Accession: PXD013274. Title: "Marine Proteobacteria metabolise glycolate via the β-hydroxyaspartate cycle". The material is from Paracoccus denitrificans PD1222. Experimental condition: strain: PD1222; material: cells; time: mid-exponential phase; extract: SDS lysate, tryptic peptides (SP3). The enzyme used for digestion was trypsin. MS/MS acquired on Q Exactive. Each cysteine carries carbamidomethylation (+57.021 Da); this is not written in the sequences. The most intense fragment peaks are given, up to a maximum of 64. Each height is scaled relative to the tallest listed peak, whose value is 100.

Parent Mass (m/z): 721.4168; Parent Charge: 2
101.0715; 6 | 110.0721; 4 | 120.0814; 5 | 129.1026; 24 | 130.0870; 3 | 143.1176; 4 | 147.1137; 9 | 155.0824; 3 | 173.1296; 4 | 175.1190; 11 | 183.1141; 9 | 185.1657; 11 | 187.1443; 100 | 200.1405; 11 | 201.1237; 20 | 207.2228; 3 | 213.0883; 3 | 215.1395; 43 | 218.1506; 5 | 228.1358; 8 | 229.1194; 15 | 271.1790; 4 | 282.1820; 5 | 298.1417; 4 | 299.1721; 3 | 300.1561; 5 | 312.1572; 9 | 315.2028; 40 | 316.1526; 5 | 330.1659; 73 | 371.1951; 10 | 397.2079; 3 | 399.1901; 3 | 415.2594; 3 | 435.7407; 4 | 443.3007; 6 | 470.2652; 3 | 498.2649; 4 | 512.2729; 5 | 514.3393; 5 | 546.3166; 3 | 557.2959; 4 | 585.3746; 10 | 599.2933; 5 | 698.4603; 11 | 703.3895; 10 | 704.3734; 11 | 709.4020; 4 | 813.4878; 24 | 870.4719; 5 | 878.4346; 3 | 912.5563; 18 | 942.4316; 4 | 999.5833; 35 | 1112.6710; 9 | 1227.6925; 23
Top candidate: TLDLSVDIAAKPAK
Conf.: confident
Alternative assignments: none found
PTMs: none | Chemical formula: C64H112N16O21 | Calculated mass: 1440.8188 Da | Mass error: +0.2 ppm | Share of listed intensity explained: 78% | Cleavages seen: 12 of 13
Fragment assignments:
101.0715; 6 [unassigned] | 110.0721; 4 [unassigned] | 120.0814; 5 [unassigned] | 129.1026; 24 [y1-H2O] | 130.0870; 3 [y1-NH3] | 143.1176; 4 [unassigned] | 147.1137; 9 [y1] | 155.0824; 3 [unassigned] | 173.1296; 4 [unassigned] | 175.1190; 11 [unassigned] | 183.1141; 9 [unassigned] | 185.1657; 11 [unassigned] | 187.1443; 100 [a2] | 200.1405; 11 [y2-H2O] | 201.1237; 20 [y2-NH3] | 207.2228; 3 [unassigned] | 213.0883; 3 [unassigned] | 215.1395; 43 [b2] | 218.1506; 5 [y2] | 228.1358; 8 [unassigned] | 229.1194; 15 [LD internal] | 271.1790; 4 [AAK internal] | 282.1820; 5 [unassigned] | 298.1417; 4 [DLS-H2O internal] | 299.1721; 3 [unassigned] | 300.1561; 5 [DIA internal] | 312.1572; 9 [b3-H2O] | 315.2028; 40 [y3] | 316.1526; 5 [DLS internal] | 330.1659; 73 [b3] | 371.1951; 10 [DIAA internal] | 397.2079; 3 [unassigned] | 399.1901; 3 [unassigned] | 415.2594; 3 [unassigned] | 435.7407; 4 [unassigned] | 443.3007; 6 [y4] | 470.2652; 3 [unassigned] | 498.2649; 4 [unassigned] | 512.2729; 5 [b5-H2O] | 514.3393; 5 [y5] | 546.3166; 3 [unassigned] | 557.2959; 4 [unassigned] | 585.3746; 10 [y6] | 599.2933; 5 [unassigned] | 698.4603; 11 [y7] | 703.3895; 10 [unassigned] | 704.3734; 11 [unassigned] | 709.4020; 4 [unassigned] | 813.4878; 24 [y8] | 870.4719; 5 [unassigned] | 878.4346; 3 [unassigned] | 912.5563; 18 [y9] | 942.4316; 4 [unassigned] | 999.5833; 35 [y10] | 1112.6710; 9 [y11] | 1227.6925; 23 [y12]